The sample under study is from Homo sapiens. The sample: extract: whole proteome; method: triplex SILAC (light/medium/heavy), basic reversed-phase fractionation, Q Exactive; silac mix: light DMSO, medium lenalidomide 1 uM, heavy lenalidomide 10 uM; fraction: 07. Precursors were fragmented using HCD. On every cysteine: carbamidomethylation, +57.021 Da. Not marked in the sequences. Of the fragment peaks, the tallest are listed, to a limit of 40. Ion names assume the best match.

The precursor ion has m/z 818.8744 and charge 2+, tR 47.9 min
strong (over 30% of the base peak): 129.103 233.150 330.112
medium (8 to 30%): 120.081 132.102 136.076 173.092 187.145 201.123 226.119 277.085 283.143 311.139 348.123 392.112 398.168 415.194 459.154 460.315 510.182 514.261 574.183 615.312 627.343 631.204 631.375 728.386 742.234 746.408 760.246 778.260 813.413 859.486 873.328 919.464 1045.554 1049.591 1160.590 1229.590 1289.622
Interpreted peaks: y1 +L (132.102); y2 +T (233.150); y4 +KV (460.315); y6 +GN (631.375); y7 +D (746.408); y8 +I (859.486); y10 +GE (1045.554); y11 +D (1160.590); y12 +E (1289.622); b3 +EAM(ox) (348.123); b7 (778.260); y7-H2O (728.386); b3-H2O (330.112); b4-H2O (459.154); b5-H2O (574.183); b6-H2O (631.204); b7-H2O (760.246); b8-H2O (873.328); a2 (173.092); internal VT (201.123); internal M(ox)E (277.085); internal M(ox)ED (392.112); internal DGNK (415.194)
Candidate sequences:
  EAM(ox)EDGEIDGNKVTL | near certain
Molecular formula: C66H109N17O29S | Error: +2.7 ppm | Explained intensity: 68% | From protein: Nucleolin (NCL, P19338) | Position in protein: 628-642 | Neutral mass: 1635.734 Da | Residues the ladder does not order: E1-M3, G6-E7, G10-N11, K12-V13